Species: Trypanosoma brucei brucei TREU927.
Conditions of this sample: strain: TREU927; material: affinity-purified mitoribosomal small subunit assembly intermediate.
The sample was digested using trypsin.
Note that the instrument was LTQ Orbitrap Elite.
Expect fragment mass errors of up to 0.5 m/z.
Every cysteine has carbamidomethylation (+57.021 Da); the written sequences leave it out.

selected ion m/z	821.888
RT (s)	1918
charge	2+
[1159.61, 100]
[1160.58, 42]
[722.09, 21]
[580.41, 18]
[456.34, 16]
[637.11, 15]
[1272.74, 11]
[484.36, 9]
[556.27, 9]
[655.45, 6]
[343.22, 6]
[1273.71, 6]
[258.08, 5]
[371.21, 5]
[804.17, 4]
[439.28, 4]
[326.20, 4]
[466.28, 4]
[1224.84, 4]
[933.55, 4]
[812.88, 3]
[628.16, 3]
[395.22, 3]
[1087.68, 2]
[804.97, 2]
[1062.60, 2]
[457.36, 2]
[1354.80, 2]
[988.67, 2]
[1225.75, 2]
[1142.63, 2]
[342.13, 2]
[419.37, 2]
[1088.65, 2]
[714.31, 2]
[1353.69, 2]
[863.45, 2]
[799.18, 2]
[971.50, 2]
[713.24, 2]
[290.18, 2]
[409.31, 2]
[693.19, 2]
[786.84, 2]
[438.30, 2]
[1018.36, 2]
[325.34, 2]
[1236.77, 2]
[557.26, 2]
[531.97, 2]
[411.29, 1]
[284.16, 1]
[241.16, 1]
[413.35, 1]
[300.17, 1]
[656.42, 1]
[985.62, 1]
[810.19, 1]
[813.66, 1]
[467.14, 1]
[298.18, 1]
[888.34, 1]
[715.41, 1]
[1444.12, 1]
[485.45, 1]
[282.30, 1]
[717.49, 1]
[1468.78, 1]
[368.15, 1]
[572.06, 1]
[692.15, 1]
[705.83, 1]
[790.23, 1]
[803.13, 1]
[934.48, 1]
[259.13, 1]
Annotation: 556.27 y4+; 655.45 y5+; 933.55 y7+; 1062.60 y8+; 1159.61 y9+; 580.41 y9++; 1272.74 y10+; 637.11 y10++; 722.09 y12++; 258.08 b3+; 371.21 b4+; 484.36 b5+; 988.67 b9+; 1087.68 b10+; 1224.84 b11+; 1142.63 y9-NH3+; 466.28 b5-H2O+; 343.22 a4+; 456.34 a5+; 467.14 b5-H2O+ isotope; 485.45 b5+ isotope; 557.26 y4+ isotope; 656.42 y5+ isotope; 934.48 y7+ isotope; 1088.65 b10+ isotope; 1160.58 y9+ isotope; 1225.75 b11+ isotope; 1273.71 y10+ isotope
Plausible peptides:
1. AEGLLPEDYVHEDR, very strong, 99%
Modifications: none
Theoretical neutral mass: 1641.7635 Da
Bonds covered: 9 of 13
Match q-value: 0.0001
Protein: Uncharacterized protein (Tb06.4M18.330, Q584U8)
Residues: 348-361
Neutral mass: 1641.761 Da